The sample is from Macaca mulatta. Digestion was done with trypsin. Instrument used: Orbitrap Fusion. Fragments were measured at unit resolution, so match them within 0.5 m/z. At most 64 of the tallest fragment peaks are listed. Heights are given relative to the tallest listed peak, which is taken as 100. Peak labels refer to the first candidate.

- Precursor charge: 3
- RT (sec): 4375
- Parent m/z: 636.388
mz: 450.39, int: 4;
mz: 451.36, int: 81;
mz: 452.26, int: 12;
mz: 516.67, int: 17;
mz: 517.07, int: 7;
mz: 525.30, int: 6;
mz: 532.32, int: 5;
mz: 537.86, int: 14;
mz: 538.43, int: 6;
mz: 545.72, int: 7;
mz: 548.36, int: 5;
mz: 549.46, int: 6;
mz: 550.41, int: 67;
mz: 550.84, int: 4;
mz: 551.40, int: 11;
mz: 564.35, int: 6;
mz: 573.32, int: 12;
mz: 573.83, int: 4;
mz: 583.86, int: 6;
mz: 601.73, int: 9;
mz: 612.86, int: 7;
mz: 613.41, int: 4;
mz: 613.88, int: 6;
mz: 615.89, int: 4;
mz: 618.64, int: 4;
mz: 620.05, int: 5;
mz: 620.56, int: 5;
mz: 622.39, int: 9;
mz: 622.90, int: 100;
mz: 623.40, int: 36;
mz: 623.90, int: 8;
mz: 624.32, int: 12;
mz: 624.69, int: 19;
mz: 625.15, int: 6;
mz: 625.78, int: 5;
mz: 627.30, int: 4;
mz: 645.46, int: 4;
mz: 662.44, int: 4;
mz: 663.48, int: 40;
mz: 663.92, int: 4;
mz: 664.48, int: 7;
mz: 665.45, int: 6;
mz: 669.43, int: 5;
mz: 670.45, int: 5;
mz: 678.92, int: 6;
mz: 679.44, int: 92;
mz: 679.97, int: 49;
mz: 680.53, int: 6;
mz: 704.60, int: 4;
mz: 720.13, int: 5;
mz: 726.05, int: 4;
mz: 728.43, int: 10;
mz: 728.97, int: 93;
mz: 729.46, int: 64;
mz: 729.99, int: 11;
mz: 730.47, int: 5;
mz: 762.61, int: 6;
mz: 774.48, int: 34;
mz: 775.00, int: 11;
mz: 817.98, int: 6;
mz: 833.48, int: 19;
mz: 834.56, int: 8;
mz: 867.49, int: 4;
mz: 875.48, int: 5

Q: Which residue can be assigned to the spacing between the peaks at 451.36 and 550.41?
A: gap=99.05; residue=valine (V); residue mass=99.07

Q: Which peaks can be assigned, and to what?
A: 451.36 = y1 +K[TMTpro] | 550.41 = y2 +V | 663.48 = y3 +L | 762.61 = y4 +V | 537.86 = y7 2+ +PSQ | 833.48 = b5 | 573.32 = b8 2+ +PSQ | 622.90 = b9 2+ +V | 679.44 = b10 2+ +L | 728.97 = b11 2+ +V | 452.26 = y1 isotope | 834.56 = b5 isotope

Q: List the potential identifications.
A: [TMTpro]-QLGTEPSQVLVK[TMTpro]
Estimated probability: 99%

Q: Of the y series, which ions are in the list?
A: y1, y2, y3, y4 and y7.